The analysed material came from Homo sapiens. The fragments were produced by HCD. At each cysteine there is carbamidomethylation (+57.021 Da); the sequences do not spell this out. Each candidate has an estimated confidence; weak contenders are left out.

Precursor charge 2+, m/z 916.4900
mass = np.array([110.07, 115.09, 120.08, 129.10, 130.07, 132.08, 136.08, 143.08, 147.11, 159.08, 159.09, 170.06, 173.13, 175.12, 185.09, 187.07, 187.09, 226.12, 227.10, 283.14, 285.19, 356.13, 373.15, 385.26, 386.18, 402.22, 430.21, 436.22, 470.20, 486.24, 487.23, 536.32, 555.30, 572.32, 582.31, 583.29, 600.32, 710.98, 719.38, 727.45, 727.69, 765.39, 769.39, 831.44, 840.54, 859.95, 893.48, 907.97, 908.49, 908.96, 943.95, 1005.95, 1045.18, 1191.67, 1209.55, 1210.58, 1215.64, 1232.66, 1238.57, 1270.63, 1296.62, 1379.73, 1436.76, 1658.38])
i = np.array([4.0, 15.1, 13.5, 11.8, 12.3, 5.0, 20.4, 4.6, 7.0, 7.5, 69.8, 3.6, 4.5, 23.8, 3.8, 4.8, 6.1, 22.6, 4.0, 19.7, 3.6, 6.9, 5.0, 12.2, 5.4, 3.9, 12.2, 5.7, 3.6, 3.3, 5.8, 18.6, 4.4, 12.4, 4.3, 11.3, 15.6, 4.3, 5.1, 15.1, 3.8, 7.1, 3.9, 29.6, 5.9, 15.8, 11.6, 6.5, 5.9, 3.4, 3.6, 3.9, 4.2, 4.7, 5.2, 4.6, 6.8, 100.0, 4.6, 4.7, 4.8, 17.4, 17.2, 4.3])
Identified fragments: 1232.66 [y10], 831.44 [y14^2+], 175.12 [y1], 226.12 [internal PQ], 283.14 [internal GPQ], 536.32 [y4], 1379.73 [y11], 1436.76 [y12], 859.95 [y15^2+], 600.32 [b6], 120.08 [imm F], 572.32 [a6], 430.21 [internal PQGF], 893.48 [y7], 583.29 [b6-17], 765.39 [y6], 1215.64 [y10-17], 907.97 [p-17^2+], 436.22 [b5-17], 227.10 [internal PE]
Candidate sequences:
1. LGPQGFPELKNDTFLR (very high)
Modifications: none | Molecular formula: C84H130N22O24 | Monoisotopic mass: 1830.9628 Da | Bond coverage: 9 of 15 | Protein: Uroporphyrinogen decarboxylase (UROD, P06132) | Residues: 6-21 | Protein's organism: Homo sapiens | Measured neutral mass: 1830.965 Da